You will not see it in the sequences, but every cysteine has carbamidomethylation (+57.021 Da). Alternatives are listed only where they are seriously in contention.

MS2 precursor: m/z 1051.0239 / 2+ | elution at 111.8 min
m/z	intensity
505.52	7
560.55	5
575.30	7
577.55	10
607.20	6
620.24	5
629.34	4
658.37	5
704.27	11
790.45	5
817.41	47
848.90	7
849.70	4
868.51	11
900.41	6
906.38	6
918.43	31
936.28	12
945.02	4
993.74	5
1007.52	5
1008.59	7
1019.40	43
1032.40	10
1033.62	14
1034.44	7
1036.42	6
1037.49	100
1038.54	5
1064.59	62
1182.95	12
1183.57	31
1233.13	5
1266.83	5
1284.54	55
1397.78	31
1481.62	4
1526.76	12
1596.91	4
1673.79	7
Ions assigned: 1183.57 (y_11), 1284.54 (y_12), 1397.78 (y_13), 1526.76 (y_14), 1673.79 (y_15), 945.02 (y_18²⁺), 993.74 (y_19²⁺), 575.30 (b_6), 704.27 (b_7), 817.41 (b_8), 918.43 (b_9), 900.41 (b_9-H2O)
Rank 1: DPSGAFEITLPVTFDSPSSK(+6) [good, 90%]
Formula: C88[13C]6H143N21O33 | Matched intensity: 40% | Protein match: Signal transduction protein MDG1 (MDG1, P53885) | Location: 37-56 | Protein's organism: Saccharomyces cerevisiae | Residues the ladder does not order: S3-A5, L10-K20

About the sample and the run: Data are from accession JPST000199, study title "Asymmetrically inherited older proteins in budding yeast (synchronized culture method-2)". The sample analysed here came from Saccharomyces cerevisiae. The study seeks yeast proteins whose older copies are preferentially retained by mother cells at division, which may contribute to replicative aging. Virgin G1 cells were grown through one synchronized cycle while newly synthesized proteins were labelled with stable-isotope amino acids; mother and daughter cells were then separated and their proteomes analysed in three datasets, each fractionated. Experimental condition: run type: fraction series; material: mother cells; time: one synchronized cell cycle from virgin G1 cells; fraction: 1. Proteolysis was carried out with trypsin. MS instrument: LTQ Orbitrap. Fragment tolerance: 0.5 m/z.